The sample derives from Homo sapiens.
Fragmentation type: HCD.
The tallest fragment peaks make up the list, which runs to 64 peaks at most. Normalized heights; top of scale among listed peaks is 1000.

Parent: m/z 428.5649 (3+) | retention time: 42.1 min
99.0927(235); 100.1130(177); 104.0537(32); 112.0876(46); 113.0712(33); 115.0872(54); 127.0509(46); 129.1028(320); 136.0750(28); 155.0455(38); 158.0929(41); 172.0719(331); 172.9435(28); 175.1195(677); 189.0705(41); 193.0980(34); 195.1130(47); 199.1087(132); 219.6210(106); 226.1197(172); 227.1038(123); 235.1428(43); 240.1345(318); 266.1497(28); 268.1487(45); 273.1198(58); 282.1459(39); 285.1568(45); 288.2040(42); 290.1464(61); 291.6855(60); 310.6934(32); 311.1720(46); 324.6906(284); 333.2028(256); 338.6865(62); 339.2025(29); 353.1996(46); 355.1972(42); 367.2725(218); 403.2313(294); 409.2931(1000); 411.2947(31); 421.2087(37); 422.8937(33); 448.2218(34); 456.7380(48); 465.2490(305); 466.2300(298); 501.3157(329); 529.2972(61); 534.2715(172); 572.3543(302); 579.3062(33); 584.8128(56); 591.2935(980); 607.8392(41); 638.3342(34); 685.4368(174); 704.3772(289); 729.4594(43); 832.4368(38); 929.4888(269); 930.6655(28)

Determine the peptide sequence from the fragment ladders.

The uncharged mass of the precursor at m/z 428.5649 (3+) is 1282.673 Da.

Starting from water plus a proton (19.018), the y series reads from the C-terminus:
y1 175.1195: +156.1017 = R
y2 290.1464: +115.0269 = D
y3 403.2313: +113.0849 = L/I
y4 534.2715: +131.0402 = M
y5 591.2935: +57.0220 = G
y6 704.3772: +113.0837 = L/I
y7 832.4368: +128.0596 = Q
y8 929.4888: +97.0520 = P
MH+ - last y ion: 354.19 = a stretch of undetermined residues

From the N-terminus, the b series, with one proton (1.007) as its origin:
b2 227.1038: +226.0965 = maybe E + P; order not shown
b3 355.1972: +128.0934 = K

These steps get as far as <226.0965>KPQLGMLDR, leaving the gaps open. L = Leu or Ile.

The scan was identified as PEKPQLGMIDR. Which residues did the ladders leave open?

The gap of 226.0965 is PE, calculated 226.095.
Peptide mass: 1282.670 Da (calculated).

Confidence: 99%
Assigned peaks:
- 104.0537: imm(M)
- 112.0876: imm(R-NH3)
- 158.0929: y1-NH3
- 175.1195: y1
- 189.0705: internal GM
- 199.1087: a2
- 226.1197: internal PQ
- 227.1038: b2
- 273.1198: y2-NH3
- 282.1459: b5-NH3²⁺
- 290.1464: y2
- 338.6865: b6-NH3²⁺
- 339.2025: internal PQL
- 353.1996: y9³⁺
- 355.1972: b3
- 403.2313: y3
- 422.8937: parent-NH3³⁺
- 456.7380: y8-NH3²⁺
- 465.2490: y8²⁺
- 529.2972: y9²⁺
- 534.2715: y4
- 584.8128: y10-H2O²⁺
- 591.2935: y5
- 704.3772: y6
- 832.4368: y7
- 929.4888: y8